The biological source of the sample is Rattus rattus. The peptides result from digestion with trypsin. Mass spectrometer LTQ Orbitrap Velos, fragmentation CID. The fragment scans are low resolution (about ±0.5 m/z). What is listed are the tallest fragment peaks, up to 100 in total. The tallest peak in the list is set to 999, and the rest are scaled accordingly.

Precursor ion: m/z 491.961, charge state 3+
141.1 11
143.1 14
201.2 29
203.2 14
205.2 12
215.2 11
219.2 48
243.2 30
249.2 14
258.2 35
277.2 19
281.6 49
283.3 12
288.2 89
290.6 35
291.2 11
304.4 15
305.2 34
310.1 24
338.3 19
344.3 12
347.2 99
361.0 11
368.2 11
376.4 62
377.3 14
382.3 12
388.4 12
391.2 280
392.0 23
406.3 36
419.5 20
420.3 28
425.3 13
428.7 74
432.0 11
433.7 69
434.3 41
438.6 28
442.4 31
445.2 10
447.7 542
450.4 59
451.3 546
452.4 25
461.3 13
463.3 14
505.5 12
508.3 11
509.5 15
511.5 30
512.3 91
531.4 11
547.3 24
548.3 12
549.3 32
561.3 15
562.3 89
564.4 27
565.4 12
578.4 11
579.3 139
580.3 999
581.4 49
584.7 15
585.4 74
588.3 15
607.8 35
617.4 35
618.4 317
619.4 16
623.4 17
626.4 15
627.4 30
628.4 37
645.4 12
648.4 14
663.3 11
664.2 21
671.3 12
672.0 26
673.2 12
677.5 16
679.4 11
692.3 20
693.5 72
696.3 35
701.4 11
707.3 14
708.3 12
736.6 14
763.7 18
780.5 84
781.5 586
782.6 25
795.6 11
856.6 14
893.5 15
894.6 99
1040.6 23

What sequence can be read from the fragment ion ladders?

The precursor m/z of 491.961 at charge 3+ translates to a neutral mass of 1472.861 Da.

y ions in order from the C-terminus, measured from water plus a proton (19.018):
y1 451.3: +432.3 = K(+304.21)
y2 580.3: +129.0 = E
y3 693.5: +113.2 = L/I
The gap from the last y ion to the whole peptide (MH+) is 780.4, which corresponds to a stretch that the mass alone does not identify

Starting from a proton (1.007), the b series reads from the N-terminus:
b1 376.4: +375.4 = A with the terminal +304.21
b3 618.4: +242.0 = possibly E + L/I, or N + Q (order not shown)
b4 781.5: +163.1 = Y
b5 894.6: +113.1 = L/I
MH+ - H2O - last b ion: 561.3 = possibly E + K(+304.21) (order not shown)

So far the sequence reads [iTRAQ8plex]-A[242.0 Da]YLEK[iTRAQ8plex], with masses in place of the unread parts. L is written for L/I.

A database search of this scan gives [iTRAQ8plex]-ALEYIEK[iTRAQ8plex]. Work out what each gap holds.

LE accounts for the 242.0 gap (calc. 242.127).
Its calculated mass is 1472.870 Da, and the precursor gives 1472.861.

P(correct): 98%
Ion assignments: 580.3 = y2; 781.5 = b4; 451.3 = y1; 447.7 = b5²⁺; 618.4 = b3; 391.2 = b4²⁺; 347.2 = y3²⁺; 894.6 = b5; 512.3 = b6²⁺; 562.3 = y2-H2O; 428.7 = y4²⁺; 693.5 = y3; 376.4 = b1; 581.4 = y2 iso1; 434.3 = y1-NH3; 782.6 = b4 iso1; 452.4 = y1 iso1; 619.4 = b3 iso1; 377.3 = b1 iso1